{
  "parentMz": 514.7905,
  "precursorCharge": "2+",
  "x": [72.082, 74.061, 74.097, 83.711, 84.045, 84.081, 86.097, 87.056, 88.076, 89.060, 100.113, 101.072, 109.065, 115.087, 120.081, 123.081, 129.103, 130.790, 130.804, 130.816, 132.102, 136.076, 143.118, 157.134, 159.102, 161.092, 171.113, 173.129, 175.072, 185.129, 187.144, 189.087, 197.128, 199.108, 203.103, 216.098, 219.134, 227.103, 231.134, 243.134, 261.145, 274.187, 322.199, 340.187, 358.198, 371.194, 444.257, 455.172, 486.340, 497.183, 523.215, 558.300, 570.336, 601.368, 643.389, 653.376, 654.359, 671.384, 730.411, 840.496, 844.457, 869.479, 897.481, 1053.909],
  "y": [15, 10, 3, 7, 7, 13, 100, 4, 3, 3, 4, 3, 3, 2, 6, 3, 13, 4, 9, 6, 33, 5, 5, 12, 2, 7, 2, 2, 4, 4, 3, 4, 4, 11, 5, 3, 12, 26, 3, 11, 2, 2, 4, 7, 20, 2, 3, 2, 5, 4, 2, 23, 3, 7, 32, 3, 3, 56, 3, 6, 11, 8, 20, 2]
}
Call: TSVRNLPEL
Certainty: 99%
Elemental formula: C44H77N13O15 | Calculated mass: 1027.5662 Da | Precursor error: +0.2 ppm | Explained intensity: 67% | Cleavages seen: 6 of 8 | Observed mass: 1027.566 Da | Order not fixed by the main ion series: T1-S2, V3-R4
Peak assignments: 132.102 = y1, 261.145 = y2, 358.198 = y3, 840.496 = y7, 189.087 = b2, 444.257 = b4, 558.300 = b5, 671.384 = b6, 897.481 = b8, 243.134 = y2-H2O, 340.187 = y3-H2O, 653.376 = b6-H2O, 654.359 = b6-NH3, 74.061 = a1, 161.092 = a2, 643.389 = a6, 869.479 = a8, 199.108 = internal PE-CO, 227.103 = internal PE, 72.082 = Imm-V, 84.045 = Imm-E-H2O, 86.097 = Imm-L/I, 87.056 = Imm-N

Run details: Species sampled: Homo sapiens. Experimental condition: material: leukemic blasts; clinical group: acute myeloid leukemia; extract: MHC class I peptides. There was no protease digestion in this experiment. Recorded on Q Exactive HF.